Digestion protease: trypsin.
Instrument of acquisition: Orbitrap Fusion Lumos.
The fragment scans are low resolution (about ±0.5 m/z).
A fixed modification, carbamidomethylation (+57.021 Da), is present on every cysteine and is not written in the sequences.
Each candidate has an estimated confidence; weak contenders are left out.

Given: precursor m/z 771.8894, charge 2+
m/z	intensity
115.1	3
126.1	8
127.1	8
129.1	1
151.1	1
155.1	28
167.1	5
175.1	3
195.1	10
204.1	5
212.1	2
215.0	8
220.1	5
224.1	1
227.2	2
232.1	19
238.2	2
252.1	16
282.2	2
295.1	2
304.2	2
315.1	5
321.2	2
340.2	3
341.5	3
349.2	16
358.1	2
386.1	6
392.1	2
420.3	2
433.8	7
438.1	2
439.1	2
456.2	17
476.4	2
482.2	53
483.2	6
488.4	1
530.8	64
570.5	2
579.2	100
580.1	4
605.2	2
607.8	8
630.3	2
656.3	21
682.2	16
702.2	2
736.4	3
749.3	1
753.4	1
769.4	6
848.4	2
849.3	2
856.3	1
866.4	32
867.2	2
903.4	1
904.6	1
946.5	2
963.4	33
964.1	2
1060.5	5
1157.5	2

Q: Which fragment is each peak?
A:
m/z 175.1: y1+
m/z 204.1: a2+
m/z 232.1: b2+
m/z 386.1: b4+
m/z 433.8: y8++
m/z 456.2: y4+
m/z 482.2: y9++
m/z 530.8: y10++
m/z 579.2: y11++
m/z 580.1: b6+
m/z 607.8: y12++
m/z 656.3: y13++
m/z 682.2: y6+
m/z 736.4: y14++
m/z 769.4: y7+
m/z 866.4: y8+
m/z 867.2: y8+ isotope
m/z 963.4: y9+
m/z 1060.5: y10+
m/z 1157.5: y11+

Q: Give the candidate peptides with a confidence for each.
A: ACPGPPPPSPEPLAR (almost certain)

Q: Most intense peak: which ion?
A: The signal at m/z 579.2 is annotated y11++: the last 11 residues (PPPPSPEPLAR), charge 2+.